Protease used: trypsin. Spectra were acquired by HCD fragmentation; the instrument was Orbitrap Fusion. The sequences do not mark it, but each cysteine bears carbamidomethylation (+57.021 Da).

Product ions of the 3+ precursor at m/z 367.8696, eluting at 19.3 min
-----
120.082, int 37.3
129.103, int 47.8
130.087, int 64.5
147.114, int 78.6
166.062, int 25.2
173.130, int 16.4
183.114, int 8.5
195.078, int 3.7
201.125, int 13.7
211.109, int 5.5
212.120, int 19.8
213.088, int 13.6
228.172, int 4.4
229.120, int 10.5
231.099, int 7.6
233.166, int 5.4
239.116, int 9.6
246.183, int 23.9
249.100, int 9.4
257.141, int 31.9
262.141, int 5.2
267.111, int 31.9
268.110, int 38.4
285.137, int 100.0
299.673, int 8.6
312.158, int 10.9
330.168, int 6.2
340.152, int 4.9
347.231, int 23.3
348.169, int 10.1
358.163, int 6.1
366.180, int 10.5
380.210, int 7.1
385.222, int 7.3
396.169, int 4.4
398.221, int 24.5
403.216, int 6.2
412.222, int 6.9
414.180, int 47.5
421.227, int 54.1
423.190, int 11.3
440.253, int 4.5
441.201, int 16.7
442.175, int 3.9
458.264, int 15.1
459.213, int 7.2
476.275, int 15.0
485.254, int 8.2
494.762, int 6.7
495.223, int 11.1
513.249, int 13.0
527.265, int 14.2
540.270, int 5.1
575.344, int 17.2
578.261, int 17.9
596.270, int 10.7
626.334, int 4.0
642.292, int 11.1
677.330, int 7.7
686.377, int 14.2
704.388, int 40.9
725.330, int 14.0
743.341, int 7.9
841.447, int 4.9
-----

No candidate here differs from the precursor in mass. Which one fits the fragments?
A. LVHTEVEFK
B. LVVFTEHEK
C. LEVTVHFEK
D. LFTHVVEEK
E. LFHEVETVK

Select E (LFHEVETVK).

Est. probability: 99%
Annotated peaks:
immonium F: 120.082
y1-H2O: 129.103
y1-NH3: 130.087
y1: 147.114
TV-CO internal: 173.130
TV-H2O internal: 183.114
TV internal: 201.125
EV-H2O internal: 211.109
ET-H2O internal: 213.088
y2-H2O: 228.172
EV internal: 229.120
ET internal: 231.099
a2: 233.166
HE-CO internal: 239.116
y2: 246.183
HE-H2O internal: 249.100
FH-CO internal: 257.141
HE internal: 267.111
FH internal: 285.137
VET-H2O internal: 312.158
VET internal: 330.168
EVE-H2O internal: 340.152
y3: 347.231
HEV-H2O internal: 348.169
EVE internal: 358.163
HEV internal: 366.180
b3-H2O: 380.210
FHE-H2O internal: 396.169
b3: 398.221
y7-H2O++: 412.222
FHE internal: 414.180
y7++: 421.227
y4-H2O: 458.264
EVET internal: 459.213
y4: 476.275
y8++: 494.762
HEVE internal: 495.223
FHEV internal: 513.249
b4: 527.265
y5: 575.344
b5: 626.334
y6-H2O: 686.377
y6: 704.388
y7: 841.447